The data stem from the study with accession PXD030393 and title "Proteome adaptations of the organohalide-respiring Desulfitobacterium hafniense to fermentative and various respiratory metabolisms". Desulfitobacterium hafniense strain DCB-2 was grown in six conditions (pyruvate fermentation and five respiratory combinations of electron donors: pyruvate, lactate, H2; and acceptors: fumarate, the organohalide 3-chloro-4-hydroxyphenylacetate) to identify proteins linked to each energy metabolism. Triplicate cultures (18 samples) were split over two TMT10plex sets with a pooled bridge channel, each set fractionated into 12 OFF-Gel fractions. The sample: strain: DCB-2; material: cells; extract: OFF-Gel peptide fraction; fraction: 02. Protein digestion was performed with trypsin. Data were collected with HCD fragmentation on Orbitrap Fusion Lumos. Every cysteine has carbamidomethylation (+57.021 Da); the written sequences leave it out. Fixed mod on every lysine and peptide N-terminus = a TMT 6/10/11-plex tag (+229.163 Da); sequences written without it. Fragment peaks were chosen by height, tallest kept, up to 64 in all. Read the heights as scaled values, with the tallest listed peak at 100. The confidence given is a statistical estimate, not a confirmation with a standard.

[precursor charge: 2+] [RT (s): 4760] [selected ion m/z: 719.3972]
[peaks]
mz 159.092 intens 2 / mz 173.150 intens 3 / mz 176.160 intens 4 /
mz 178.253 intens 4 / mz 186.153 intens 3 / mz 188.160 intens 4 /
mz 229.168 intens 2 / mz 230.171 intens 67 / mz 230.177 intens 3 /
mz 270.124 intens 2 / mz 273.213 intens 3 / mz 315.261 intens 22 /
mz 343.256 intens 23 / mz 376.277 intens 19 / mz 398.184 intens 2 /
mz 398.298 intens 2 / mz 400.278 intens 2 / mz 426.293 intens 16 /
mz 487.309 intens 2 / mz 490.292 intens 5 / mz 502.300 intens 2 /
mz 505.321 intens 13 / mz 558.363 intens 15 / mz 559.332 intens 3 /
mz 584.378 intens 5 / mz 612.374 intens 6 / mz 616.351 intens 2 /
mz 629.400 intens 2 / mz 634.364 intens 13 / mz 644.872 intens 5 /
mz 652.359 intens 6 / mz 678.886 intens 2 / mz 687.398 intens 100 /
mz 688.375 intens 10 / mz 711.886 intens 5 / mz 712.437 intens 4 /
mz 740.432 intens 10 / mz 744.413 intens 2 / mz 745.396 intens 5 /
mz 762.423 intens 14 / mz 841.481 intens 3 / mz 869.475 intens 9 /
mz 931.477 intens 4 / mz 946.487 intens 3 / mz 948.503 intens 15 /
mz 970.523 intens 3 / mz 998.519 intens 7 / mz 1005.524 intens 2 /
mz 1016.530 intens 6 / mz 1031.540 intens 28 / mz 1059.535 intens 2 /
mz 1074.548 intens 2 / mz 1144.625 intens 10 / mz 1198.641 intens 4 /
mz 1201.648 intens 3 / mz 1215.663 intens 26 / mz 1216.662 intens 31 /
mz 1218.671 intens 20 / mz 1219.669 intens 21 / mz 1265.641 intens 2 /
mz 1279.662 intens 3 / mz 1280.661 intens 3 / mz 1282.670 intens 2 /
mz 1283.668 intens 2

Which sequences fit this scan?
  LM(+15.99)WQEEK (confident, 99%)

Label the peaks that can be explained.
376.277: y1
505.321: y2
634.364: y3
762.423: y4
948.503: y5
343.256: b1
490.292: b2
487.309: y2-H2O
616.351: y3-H2O
744.413: y4-H2O
745.396: y4-NH3
931.477: y5-NH3
1031.540: y6-CH4SO
426.293: b2-CH4SO
612.374: b3-CH4SO
740.432: b4-CH4SO
869.475: b5-CH4SO
998.519: b6-CH4SO
315.261: a1
687.398: precursor-CH4SO 2+
159.092: immonium W
230.171: whole tag